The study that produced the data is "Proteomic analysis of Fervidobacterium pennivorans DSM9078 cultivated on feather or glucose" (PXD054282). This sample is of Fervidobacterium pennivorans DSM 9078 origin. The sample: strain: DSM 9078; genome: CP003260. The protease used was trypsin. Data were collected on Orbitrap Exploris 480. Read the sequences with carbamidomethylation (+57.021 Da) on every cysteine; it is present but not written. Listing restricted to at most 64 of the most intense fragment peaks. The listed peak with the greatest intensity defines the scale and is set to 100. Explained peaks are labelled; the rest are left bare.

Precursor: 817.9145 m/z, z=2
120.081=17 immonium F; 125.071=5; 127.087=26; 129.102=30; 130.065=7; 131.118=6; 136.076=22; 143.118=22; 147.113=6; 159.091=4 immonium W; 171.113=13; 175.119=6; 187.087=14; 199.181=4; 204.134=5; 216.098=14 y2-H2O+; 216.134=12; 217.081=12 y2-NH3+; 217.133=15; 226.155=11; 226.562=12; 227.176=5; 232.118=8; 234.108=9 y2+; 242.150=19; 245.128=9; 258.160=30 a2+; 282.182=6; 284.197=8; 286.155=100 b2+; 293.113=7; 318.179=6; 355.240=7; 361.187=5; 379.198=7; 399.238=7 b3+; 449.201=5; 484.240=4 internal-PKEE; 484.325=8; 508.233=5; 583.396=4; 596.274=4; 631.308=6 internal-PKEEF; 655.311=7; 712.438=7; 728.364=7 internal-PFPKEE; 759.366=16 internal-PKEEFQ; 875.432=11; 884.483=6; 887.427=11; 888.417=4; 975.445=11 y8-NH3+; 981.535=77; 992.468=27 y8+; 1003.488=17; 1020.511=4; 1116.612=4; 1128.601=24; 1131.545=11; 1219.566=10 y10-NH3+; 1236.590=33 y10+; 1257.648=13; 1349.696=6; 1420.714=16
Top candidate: VWLPFPKEEFQQS
Estimated probability: 0.65